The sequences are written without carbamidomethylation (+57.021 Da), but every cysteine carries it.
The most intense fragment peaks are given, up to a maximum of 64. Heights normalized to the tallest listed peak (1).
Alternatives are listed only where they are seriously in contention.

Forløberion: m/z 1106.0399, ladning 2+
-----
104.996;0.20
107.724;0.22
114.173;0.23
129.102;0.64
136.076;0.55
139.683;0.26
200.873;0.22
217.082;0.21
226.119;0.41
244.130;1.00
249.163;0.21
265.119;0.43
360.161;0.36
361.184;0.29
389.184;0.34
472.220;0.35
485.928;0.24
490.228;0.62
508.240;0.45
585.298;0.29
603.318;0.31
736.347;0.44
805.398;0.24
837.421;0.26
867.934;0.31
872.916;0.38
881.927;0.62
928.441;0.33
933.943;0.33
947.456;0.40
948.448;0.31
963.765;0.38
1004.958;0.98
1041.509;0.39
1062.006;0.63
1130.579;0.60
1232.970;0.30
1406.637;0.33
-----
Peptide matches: {"AATYTIDCGKPVEDKIMDIA": 0.90}
Mods: only the fixed ones
Monoisotopic mass: 2210.0599 Da
Explained intensity: 58%
Cleavages seen: 8 of 19
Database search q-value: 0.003
Protein match: Large ribosomal subunit protein eL22 (AXG93_1520s1030, A0A176VGD8)
Residues: 20-39
Taxon: Marchantia polymorpha
Ions assigned:
805.40,y7
1130.58,y10
244.13,b3
508.24,b5
736.35,b7
1406.64,b13
881.93,b16++
947.46,b17++
1004.96,b18++
1062.01,y19-NH3++
226.12,b3-H2O
389.18,b4-H2O
490.23,b5-H2O
603.32,b6-H2O
872.92,b16-H2O++
265.12,int. TY
136.08,Imm-Y

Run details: The sample analysed here came from Marchantia polymorpha. Enzyme used for proteolysis: trypsin. Data were collected with HCD fragmentation on Q Exactive.